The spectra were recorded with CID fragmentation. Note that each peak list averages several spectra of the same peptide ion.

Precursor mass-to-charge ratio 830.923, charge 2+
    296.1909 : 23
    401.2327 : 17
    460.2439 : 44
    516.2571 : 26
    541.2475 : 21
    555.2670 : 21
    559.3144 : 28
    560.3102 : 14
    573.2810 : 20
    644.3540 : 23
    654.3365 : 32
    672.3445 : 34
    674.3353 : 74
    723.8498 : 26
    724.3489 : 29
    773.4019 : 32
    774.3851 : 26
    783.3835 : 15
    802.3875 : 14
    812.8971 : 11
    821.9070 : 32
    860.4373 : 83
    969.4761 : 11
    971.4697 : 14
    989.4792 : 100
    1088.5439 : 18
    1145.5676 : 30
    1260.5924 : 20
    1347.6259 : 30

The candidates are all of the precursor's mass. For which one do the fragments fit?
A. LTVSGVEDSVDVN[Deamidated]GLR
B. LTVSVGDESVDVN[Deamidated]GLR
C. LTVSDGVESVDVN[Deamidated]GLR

Option C: LTVSDGVESVDVN[Deamidated]GLR.

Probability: 99%
Peak assignments:
ion	m/z
y4	460.2439
y5	559.3144
y6	674.3353
y7	773.4019
y8	860.4373
y9	989.4792
y10	1088.5439
y11	1145.5676
y12	1260.5924
y13	1347.6259
y14²⁺	723.8498
b4	401.2327
b5	516.2571
b6	573.2810
b7	672.3445
y9-H2O	971.4697
b3-H2O	296.1909
b6-H2O	555.2670
b7-H2O	654.3365
b8-H2O	783.3835
b10-H2O	969.4761
a7	644.3540
precursor-H2O²⁺	821.9070
y5 iso1	560.3102
y14²⁺ iso1	724.3489